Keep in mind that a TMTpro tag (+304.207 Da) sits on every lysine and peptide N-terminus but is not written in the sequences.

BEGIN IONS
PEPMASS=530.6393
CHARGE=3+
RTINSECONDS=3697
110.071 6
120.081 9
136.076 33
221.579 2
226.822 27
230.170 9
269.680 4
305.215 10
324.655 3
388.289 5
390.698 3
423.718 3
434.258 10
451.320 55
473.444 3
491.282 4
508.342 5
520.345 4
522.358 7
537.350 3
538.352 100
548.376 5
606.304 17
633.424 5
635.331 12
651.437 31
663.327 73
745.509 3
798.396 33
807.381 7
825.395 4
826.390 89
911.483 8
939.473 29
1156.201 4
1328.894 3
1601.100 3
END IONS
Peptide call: EGN(deam)GYLLSK
ID confidence: 0.99
Not ruled out: none
Modifications: deamidation on N3
Formula: C59[13C]14H118N12[15N]4O22
Intensity explained: 82%
Bonds covered: 8 of 8
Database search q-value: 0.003
Measured neutral mass: 1588.896 Da
Peak assignments:
538.352 y2
826.390 b5
663.327 b4
451.320 y1
136.076 imm. Y
798.396 a5
651.437 y3
939.473 b6
606.304 b3
635.331 a4
434.258 b1
305.215 intact tag
911.483 a6
633.424 y3-H2O
491.282 b2
269.680 y2^2
520.345 y2-H2O

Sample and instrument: Peptides were generated by digestion with trypsin. Recorded on Orbitrap Fusion Lumos.